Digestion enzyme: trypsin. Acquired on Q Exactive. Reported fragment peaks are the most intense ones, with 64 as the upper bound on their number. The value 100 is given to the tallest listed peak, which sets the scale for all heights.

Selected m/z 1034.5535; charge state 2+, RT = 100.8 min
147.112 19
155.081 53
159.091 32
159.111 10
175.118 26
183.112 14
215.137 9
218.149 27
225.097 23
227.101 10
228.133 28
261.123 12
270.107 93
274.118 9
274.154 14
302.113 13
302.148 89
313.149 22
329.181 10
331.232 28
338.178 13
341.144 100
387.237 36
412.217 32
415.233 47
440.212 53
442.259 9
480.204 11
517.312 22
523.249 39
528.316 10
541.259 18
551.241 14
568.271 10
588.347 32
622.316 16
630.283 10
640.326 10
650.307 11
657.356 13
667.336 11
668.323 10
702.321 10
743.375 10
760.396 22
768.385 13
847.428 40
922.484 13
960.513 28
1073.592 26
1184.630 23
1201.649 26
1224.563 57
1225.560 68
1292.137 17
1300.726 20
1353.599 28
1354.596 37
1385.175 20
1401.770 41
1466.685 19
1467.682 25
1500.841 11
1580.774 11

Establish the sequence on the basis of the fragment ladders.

The 2+ precursor ion, m/z 1034.5535, has neutral mass 2067.092 Da.

y-ion series, C-terminus onward, starting at 19.018 (water plus a proton):
y1 147.112: +128.094 = K
y2 218.149: +71.037 = A
y3 331.232: +113.083 = L/I
y4 517.312: +186.080 = W
y5 588.347: +71.035 = A
y7 760.396: +172.049 = a gap that may be D + G (this step gives no order)
y8 847.428: +87.032 = S
y9 960.513: +113.085 = L/I
y10 1073.592: +113.079 = L/I
y11 1201.649: +128.057 = Q
y12 1300.726: +99.077 = V
y13 1401.770: +101.044 = T
y14 1500.841: +99.071 = V
Last y ion to whole peptide (MH+): 567.26 = a gap of unknown composition

The b series is read from the N-terminus and starts from a proton (1.007):
b2 228.133: +227.126 = a gap that may be A + R, or L/I + N, or Q + V (this step gives no order)
b? 568.271: +340.138 = a gap of unknown composition
b? 667.336: +99.065 = V
b? 768.385: +101.049 = T

Result: [227.126 Da][340.138 Da]VTVQLLS[172.049 Da]AWLAK, incomplete where a mass is shown. Mass does not tell L from I, so L stands for either.

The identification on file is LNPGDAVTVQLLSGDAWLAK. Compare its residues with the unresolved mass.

LN accounts for the 227.126 gap (calc. 227.127).
PGDA accounts for the 340.138 gap (calc. 340.138).
GD accounts for the 172.049 gap (calc. 172.048).
Peptide mass: 2067.100 Da (calculated).

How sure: 99%
Labelled peaks:
- int PGDA, 341.144
- int PGD, 270.107
- int PGDAV, 440.212
- y13+, 1401.770
- y8+, 847.428
- imm W, 159.091
- y5+, 588.347
- y9+, 960.513
- b2+, 228.133
- y3+, 331.232
- y2+, 218.149
- y10+, 1073.592
- y11+, 1201.649
- y11-NH3+, 1184.630
- y4+, 517.312
- y7+, 760.396
- y12+, 1300.726
- y1+, 147.112
- int PGDAVT, 541.259
- b6-NH3+, 551.241
- b8+, 768.385
- b7+, 667.336
- y14+, 1500.841
- b5-NH3+, 480.204
- b7-NH3+, 650.307
- int TVQ, 329.181
- y7-NH3+, 743.375
- b6+, 568.271
Another precursor seems to contribute: SVPGFLIEPYYVYYSNR, charge 2, m/z 1034.01; its peaks: y1+ 175.118, y5+ 702.321, y9+ 1224.563, y10+ 1353.599, y11+ 1466.685